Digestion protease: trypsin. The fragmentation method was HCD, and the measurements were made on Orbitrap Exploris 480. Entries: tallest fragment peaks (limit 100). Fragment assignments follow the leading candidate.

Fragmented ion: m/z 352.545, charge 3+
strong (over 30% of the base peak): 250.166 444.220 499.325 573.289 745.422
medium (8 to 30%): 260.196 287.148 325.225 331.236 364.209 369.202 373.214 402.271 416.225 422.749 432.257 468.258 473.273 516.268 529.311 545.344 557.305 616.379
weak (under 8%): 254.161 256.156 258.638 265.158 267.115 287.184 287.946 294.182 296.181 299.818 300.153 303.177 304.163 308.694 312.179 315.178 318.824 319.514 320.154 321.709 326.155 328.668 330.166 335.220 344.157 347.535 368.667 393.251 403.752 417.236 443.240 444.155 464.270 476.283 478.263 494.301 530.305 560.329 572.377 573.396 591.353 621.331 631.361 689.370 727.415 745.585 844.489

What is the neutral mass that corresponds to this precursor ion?
The value is 1054.613 Da, the product of (m/z − 1.00728) and 3.

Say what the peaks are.
250.17  y5^2+
260.20  y2
287.18  a3
315.18  b3
331.24  y3
402.27  y4
416.23  a4
444.22  b4
476.28  y9-17^2+
499.33  y5
529.31  a5
557.31  b5

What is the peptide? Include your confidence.
1) SRAELPAALK 99%
Looks chimeric with: RPVDPTVFK (3+), giving b2 254.16, y2 294.18, y3 393.25, b4 468.26, y4 494.30, y5 591.35